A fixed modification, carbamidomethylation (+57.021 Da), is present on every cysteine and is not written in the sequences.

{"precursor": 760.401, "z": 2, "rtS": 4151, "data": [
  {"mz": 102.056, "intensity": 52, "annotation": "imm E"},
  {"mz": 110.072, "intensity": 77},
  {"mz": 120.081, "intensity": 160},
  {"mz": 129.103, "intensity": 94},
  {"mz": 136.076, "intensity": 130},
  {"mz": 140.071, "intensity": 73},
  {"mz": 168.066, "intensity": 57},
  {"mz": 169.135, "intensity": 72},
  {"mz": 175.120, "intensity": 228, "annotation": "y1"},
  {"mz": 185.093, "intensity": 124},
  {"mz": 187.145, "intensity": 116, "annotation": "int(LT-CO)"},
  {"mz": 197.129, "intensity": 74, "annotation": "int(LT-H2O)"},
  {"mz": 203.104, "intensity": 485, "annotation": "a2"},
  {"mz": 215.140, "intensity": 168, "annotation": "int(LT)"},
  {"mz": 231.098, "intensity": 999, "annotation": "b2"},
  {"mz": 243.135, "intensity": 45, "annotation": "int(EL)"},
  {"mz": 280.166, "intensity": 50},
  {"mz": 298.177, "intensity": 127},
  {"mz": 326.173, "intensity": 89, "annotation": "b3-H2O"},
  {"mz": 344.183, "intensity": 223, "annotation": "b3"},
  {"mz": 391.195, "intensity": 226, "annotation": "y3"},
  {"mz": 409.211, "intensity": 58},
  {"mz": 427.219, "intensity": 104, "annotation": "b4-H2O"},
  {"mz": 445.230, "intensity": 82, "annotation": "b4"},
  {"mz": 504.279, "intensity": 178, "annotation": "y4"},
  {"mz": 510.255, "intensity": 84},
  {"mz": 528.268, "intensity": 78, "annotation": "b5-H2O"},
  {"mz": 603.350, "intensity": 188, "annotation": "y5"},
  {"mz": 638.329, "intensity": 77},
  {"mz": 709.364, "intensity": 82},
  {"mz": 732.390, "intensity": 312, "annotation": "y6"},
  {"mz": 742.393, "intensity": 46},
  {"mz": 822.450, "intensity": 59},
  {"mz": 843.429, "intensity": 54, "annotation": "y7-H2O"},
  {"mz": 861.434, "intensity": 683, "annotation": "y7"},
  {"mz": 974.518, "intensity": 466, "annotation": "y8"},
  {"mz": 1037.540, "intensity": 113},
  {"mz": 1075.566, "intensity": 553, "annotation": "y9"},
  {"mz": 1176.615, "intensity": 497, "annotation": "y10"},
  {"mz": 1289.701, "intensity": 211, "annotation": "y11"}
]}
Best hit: TELTTLEEVLSER
How sure: near certain
Mods: none
Intensity explained: 80%
Backbone bonds with an ion: 10 of 12
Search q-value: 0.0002
Residues whose order the peaks leave open: T1-E2, S11-E12

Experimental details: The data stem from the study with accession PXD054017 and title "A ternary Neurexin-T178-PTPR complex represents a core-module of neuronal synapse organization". The study covers Mus musculus and Rattus norvegicus. The peptides come from proteins digested with trypsin. Spectra were acquired by HCD fragmentation.